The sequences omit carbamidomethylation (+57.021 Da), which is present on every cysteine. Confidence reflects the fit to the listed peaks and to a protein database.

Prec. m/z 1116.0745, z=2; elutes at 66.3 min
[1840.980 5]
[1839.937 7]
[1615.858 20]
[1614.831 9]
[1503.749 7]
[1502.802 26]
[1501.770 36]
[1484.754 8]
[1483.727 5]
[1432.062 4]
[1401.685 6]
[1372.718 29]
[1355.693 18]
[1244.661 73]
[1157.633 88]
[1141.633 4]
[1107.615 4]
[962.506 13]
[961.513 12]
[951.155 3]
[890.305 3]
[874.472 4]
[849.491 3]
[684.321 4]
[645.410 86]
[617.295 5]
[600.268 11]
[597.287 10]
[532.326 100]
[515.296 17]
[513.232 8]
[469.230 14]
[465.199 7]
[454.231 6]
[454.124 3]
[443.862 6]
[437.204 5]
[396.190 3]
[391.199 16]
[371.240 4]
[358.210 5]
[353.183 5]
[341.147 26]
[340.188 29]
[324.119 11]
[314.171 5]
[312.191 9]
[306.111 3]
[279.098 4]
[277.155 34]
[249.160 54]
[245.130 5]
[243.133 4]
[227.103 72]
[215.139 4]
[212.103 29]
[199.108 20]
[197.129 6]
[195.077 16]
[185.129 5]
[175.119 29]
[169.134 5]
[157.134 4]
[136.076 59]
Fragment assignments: [(136.076, "imm. Y"), (169.134, "PV-CO internal"), (175.119, "y1"), (197.129, "PV internal"), (199.108, "PE-CO internal"), (212.103, "NP internal"), (215.139, "EI-CO internal"), (227.103, "PE internal"), (243.133, "EI internal"), (245.130, "PF internal"), (249.160, "a2"), (277.155, "b2"), (340.188, "PEI internal"), (341.147, "NPE internal"), (391.199, "b3"), (454.231, "LNPE internal"), (469.230, "PEIE internal"), (513.232, "PVSND internal"), (515.296, "y4-NH3"), (532.326, "y4"), (597.287, "PEIEQ internal"), (600.268, "b5-NH3"), (617.295, "b5"), (645.410, "y5"), (684.321, "PEIEQS internal"), (874.472, "y7"), (961.513, "y8"), (1157.633, "y10"), (1244.661, "y11"), (1355.693, "y12-NH3"), (1372.718, "y12"), (1484.754, "y13-NH3"), (1501.770, "y13")]
Potential peptides:
* YLNPEIEQSPVSNDIPFIR: 0.99
PTMs: none | Error: +3.3 ppm | Explained intensity: 81% | Bond coverage: 12 of 18 | Observed mass: 2230.134 Da

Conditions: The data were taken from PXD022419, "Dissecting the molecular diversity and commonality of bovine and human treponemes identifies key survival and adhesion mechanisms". Sample details: material: cell pellet. The proteins underwent trypsin digestion. The measurements were made on Q Exactive.